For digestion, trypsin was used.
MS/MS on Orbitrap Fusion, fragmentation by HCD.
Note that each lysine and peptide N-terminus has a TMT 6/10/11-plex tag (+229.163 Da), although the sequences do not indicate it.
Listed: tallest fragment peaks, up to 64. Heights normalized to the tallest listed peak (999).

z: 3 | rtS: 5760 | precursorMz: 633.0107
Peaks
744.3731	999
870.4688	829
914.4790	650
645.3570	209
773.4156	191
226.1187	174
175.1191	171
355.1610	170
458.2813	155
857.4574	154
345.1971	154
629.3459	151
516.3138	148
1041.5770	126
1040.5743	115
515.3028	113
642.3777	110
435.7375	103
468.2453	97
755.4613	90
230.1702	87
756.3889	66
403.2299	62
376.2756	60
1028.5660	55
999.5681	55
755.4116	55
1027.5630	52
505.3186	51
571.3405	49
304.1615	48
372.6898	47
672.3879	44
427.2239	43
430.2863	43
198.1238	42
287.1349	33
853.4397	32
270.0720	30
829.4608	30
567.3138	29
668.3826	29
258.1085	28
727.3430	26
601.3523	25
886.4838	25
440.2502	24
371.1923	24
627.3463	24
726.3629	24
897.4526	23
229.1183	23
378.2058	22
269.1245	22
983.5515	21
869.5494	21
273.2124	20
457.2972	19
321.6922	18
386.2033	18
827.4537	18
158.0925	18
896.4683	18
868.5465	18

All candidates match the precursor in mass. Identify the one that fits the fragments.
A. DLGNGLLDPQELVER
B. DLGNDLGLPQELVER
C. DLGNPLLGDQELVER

The answer is B, DLGNDLGLPQELVER. The number of matched b and y ions is 13 for A, 18 for B and 10 for C.

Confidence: confident
Annotation:
m/z 744.37: b5
m/z 870.47: y7
m/z 914.48: b7
m/z 645.36: y5
m/z 773.42: y6
m/z 226.12: internal PQ
m/z 175.12: y1
m/z 355.16: internal PQE
m/z 458.28: b2
m/z 857.46: b6
m/z 345.20: b1
m/z 629.35: b4
m/z 516.31: y4
m/z 1041.58: y9 iso1
m/z 1040.57: y9
m/z 515.30: b3
m/z 435.74: y7²⁺
m/z 468.25: internal LPQE
m/z 230.17: whole tag
m/z 756.39: y6-NH3
m/z 403.23: y3
m/z 1028.57: b8 iso1
m/z 999.57: a8
m/z 755.41: y6-H2O
m/z 1027.56: b8
m/z 304.16: y2
m/z 427.22: y7-NH3²⁺
m/z 430.29: a2
m/z 198.12: internal PQ-CO
m/z 287.13: y2-NH3
m/z 853.44: y7-NH3
m/z 829.46: a6
m/z 567.31: internal PQELV
m/z 258.11: internal QE
m/z 727.34: b5-NH3
m/z 601.35: a4
m/z 886.48: a7
m/z 371.19: internal QEL
m/z 726.36: b5-H2O
m/z 897.45: b7-NH3
m/z 229.12: internal DL
m/z 378.21: y6-H2O²⁺
m/z 983.55: y8
m/z 386.20: y3-NH3
m/z 158.09: y1-NH3
m/z 896.47: b7-H2O